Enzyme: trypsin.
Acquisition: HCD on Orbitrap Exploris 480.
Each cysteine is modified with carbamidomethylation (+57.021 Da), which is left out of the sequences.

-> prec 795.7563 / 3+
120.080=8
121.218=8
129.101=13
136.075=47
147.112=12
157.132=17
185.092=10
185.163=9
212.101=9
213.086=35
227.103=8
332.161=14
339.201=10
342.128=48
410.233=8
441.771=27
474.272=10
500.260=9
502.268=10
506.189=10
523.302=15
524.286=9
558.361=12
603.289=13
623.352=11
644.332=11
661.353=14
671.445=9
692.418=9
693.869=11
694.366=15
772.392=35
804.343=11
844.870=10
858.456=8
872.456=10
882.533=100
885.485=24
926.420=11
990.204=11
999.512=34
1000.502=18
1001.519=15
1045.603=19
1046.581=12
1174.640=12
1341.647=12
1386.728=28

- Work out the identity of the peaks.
  - 147.112: y1
- 558.361: y5
- 671.445: y6
- 882.533: y8
- 441.771: y8^2
- 1045.603: y9
- 523.302: y9^2
- 1174.640: y10
- 1386.728: y12
- 693.869: y12^2
- 332.161: b3
- 502.268: b5
- 644.332: b7
- 772.392: b8
- 885.485: b9
- 999.512: b10
- 129.101: y1-18
- 474.272: a5
- 185.092: PD-28 internal
- 212.101: NP internal
- 213.086: PD internal
- 339.201: PAGI internal
- 342.128: PDE internal
- 623.352: PNIQAV internal
- 136.075: Y immonium
- 694.366: y12^2 iso1

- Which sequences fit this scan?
  YPAGIAAQINPDEYPNIQAVLK
P(correct): 99%
Other candidates: none found

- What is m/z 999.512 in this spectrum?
  Peak m/z 999.512 -> b10: the first 10 residues (YPAGIAAQIN), charge 1+.

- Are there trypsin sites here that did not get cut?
  No missed sites.